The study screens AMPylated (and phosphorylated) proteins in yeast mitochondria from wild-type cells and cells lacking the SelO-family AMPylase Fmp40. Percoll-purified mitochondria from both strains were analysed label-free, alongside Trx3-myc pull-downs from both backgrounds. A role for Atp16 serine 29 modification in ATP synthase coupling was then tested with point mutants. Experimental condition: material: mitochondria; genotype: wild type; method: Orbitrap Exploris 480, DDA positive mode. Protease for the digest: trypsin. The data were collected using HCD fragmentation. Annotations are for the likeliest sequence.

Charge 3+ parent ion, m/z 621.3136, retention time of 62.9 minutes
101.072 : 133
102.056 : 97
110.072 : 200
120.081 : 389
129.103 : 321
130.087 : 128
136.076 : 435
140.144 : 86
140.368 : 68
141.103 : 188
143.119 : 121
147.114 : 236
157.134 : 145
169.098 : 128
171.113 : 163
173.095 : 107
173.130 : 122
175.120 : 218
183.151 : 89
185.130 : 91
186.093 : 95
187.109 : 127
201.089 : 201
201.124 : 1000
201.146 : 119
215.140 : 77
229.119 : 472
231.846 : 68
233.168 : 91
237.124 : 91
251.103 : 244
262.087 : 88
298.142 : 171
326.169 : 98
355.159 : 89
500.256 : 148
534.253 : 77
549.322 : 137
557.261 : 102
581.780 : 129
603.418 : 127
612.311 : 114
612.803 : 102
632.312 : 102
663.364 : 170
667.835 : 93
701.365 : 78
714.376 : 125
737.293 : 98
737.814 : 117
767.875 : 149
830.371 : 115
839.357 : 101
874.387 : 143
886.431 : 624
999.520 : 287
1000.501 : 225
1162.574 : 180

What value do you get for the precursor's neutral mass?
Neutral mass = 3 × (m/z − 1.00728) = 1860.919 Da.

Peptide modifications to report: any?
No, there is none to report.

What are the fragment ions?
y1 +R at 175.12, y6 at 714.38, y8 +GD at 886.43, y9 +L at 999.52, y9(2+) at 500.26, y10 +Y at 1162.57, y11(2+) +T at 632.31, y12(2+) +A at 667.84, y14(2+) +AE at 767.88, b2 +DI at 229.12, a2 at 201.12, internal VA-CO at 143.12, internal VA at 171.11, internal AT at 173.10, internal AE at 201.09, imm E at 102.06, imm H at 110.07, imm Y at 136.08

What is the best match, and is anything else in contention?
DIVAEATYLGDHTMAVR
Conf.: near certain

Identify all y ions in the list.
y1, y6, y8, y9, y10, y11, y12 and y14.

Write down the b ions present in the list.
b2.

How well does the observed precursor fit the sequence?
Computed m/z 621.3086, giving +8.0 ppm error.

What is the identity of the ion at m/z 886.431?
The peak at m/z 886.431 comes from y8, that is, the last 8 residues (GDHTMAVR), charge 1+.